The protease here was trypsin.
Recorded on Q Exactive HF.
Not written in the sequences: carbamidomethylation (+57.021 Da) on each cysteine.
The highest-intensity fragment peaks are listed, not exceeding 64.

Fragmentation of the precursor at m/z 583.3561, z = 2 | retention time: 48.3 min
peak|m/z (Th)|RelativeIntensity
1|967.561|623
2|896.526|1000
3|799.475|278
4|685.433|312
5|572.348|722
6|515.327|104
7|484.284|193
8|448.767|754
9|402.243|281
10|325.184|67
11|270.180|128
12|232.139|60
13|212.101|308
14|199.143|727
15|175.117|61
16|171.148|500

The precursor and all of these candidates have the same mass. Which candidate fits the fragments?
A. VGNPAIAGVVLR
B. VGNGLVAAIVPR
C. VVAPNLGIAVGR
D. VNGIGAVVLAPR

Candidate C, VVAPNLGIAVGR. Matched fragment ions of the b and y series: 1 for A, 1 for B, 13 for C and 1 for D.

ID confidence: 99%
Peak identities: {"175.117": "y_1", "232.139": "y_2", "402.243": "y_4", "515.327": "y_5", "572.348": "y_6", "685.433": "y_7", "799.475": "y_8", "896.526": "y_9", "448.767": "y_9++", "967.561": "y_10", "484.284": "y_10++", "199.143": "b_2", "270.180": "b_3", "171.148": "a_2", "212.101": "int(PN)", "325.184": "int(PNL)"}